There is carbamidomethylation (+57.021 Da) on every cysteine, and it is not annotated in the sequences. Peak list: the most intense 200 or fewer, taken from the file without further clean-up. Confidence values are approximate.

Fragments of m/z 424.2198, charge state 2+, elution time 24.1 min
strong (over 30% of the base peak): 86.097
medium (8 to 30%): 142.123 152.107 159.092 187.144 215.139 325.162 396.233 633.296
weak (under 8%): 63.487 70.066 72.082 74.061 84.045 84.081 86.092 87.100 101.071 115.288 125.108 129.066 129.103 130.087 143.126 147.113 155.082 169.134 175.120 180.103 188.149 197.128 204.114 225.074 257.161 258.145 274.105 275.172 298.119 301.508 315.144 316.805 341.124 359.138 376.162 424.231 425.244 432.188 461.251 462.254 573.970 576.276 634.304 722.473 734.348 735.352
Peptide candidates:
1. LTGDWQK (0.99)
Monoisotopic mass: 846.4236 Da
Precursor error: +1.7 ppm
Matched intensity: 71%
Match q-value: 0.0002
Protein: Small ribosomal subunit protein bS16 (rpsP, A0ABY6ICD4)
Protein positions: 76-82
Taxon: Streptomyces peucetius
Stretches of unproven order: none
Identified fragments: imm L/I 86.097, a2 187.144, imm W 159.092, y5 633.296, b2 215.139, y3 461.251, int WQ 315.144, y6 734.348, y2-NH3 258.145, imm Q 101.071, y1-H2O 129.103, imm T 74.061, y2 275.172, y2-H2O 257.161, imm K-NH3 84.081, imm L/I isotope 87.100, y3 isotope 462.254, y1-NH3 130.087, y5 isotope 634.304, y4 576.276, y1 147.113, a2 isotope 188.149, int TGD 274.105, b2-H2O 197.128, y6 isotope 735.352, int GDW 359.138, imm Q-NH3 84.045

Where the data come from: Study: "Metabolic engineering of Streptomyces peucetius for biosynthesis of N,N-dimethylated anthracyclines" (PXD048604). Sample from Streptomyces peucetius subsp. caesius. Peptides were generated by digestion with trypsin. Instrument = Q Exactive HF; fragmentation = HCD.